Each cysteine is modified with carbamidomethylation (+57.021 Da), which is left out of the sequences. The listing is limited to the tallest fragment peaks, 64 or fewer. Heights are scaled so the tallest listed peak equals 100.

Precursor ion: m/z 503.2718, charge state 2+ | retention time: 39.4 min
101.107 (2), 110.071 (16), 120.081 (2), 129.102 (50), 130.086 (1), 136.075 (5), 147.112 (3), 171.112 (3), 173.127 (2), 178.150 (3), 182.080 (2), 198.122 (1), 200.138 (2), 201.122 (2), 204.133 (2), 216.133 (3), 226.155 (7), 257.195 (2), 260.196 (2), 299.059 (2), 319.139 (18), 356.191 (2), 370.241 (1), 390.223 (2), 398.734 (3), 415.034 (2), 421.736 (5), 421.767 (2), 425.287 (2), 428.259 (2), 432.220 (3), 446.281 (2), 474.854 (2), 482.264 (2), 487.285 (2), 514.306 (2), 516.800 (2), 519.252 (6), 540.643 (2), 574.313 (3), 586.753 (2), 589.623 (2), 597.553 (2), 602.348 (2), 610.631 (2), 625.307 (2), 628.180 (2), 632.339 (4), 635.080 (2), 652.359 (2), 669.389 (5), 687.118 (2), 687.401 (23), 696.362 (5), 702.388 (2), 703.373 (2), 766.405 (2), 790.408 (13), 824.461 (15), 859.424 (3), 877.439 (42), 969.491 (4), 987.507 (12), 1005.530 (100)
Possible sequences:
* KSSAISLHY, 99%
Calculated mass: 1004.5291 Da
Error: -0.0 ppm
Explained intensity: 63%
Protein match: Elongation factor-like GTPase 1 (EFL1, Q7Z2Z2)
Location: 71-79
Precursor neutral mass: 1004.529 Da
Residues the ladder does not order: none
Peak identities:
101.107 2 a1
110.071 16 imm. H
120.081 2 ?
129.102 50 ?
130.086 1 ?
136.075 5 imm. Y
147.112 3 ?
171.112 3 ?
173.127 2 ?
178.150 3 ?
182.080 2 y1
198.122 1 b2-H2O
200.138 2 ?
201.122 2 ?
204.133 2 ?
216.133 3 b2
226.155 7 ?
257.195 2 ?
260.196 2 ?
299.059 2 ?
319.139 18 y2
356.191 2 b4-H2O
370.241 1 ?
390.223 2 ?
398.734 3 ?
415.034 2 ?
421.736 5 ?
421.767 2 ?
425.287 2 ?
428.259 2 ?
432.220 3 y3
446.281 2 ?
474.854 2 ?
482.264 2 ?
487.285 2 b5
514.306 2 ?
516.800 2 ?
519.252 6 y4
540.643 2 ?
574.313 3 b6
586.753 2 ?
589.623 2 ?
597.553 2 ?
602.348 2 ?
610.631 2 ?
625.307 2 ?
628.180 2 ?
632.339 4 y5
635.080 2 ?
652.359 2 ?
669.389 5 b7-H2O
687.118 2 ?
687.401 23 b7
696.362 5 ?
702.388 2 ?
703.373 2 y6
766.405 2 ?
790.408 13 y7
824.461 15 b8
859.424 3 y8-H2O
877.439 42 y8
969.491 4 ?
987.507 12 ?
1005.530 100 prec

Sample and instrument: The sample was sourced from Homo sapiens. A protease was not used on the sample before the peptides were measured. Recorded on Orbitrap Fusion Lumos.